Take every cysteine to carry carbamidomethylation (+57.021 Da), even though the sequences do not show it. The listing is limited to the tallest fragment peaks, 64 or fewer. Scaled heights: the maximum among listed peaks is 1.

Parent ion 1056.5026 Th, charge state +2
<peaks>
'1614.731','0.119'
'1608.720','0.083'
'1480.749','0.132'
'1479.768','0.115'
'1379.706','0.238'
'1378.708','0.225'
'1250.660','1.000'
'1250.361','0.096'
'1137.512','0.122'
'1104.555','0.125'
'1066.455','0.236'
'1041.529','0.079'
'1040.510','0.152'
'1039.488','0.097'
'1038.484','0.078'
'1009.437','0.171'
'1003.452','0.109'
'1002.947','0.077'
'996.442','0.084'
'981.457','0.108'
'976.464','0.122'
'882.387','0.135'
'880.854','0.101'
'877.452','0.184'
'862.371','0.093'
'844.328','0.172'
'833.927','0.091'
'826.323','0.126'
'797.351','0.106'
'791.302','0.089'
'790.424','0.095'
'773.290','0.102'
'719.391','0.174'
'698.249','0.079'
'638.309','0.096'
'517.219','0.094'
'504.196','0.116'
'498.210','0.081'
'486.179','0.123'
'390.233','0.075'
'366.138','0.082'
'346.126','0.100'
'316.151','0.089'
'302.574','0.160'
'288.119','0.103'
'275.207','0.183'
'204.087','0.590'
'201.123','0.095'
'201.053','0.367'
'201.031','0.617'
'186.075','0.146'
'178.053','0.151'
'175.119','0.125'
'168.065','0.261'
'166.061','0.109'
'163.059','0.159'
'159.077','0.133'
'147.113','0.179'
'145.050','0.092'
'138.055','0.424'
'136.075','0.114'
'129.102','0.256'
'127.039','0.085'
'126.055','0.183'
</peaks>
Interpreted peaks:
147.113	y1
275.207	y2
390.233	y3
719.391	y6
790.424	y7
877.452	y8
1040.510	y9
1250.660	y11
1378.708	y13
1479.768	y14
159.077	b2
288.119	b3
504.196	b5
791.302	b8
129.102	y1-H2O
486.179	b5-H2O
773.290	b8-H2O
844.328	b9-H2O
346.126	int. ETD
136.075	imm Y
1379.706	y13 isotope
Proposed peptides: {"TGETDETGAPLYSASEIDKK": "99%"}
PTMs: none
Elemental formula: C89H142N22O37
Calculated mass: 2110.9906 Da
Cleavages seen: 14 of 19
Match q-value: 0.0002
Protein: Moesin/ezrin/radixin homolog 1 (GEV33_008956, A0A8J6LA58)
Protein positions: 2763-2782
Measured neutral mass: 2110.991 Da

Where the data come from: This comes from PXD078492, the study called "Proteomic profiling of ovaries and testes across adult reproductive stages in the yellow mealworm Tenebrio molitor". The sample was prepared from Tenebrio molitor. Experimental condition: material: ovary; time: 1 days post-eclosion. enzyme=trypsin. Fragment spectra were generated by HCD and measured on Q Exactive HF.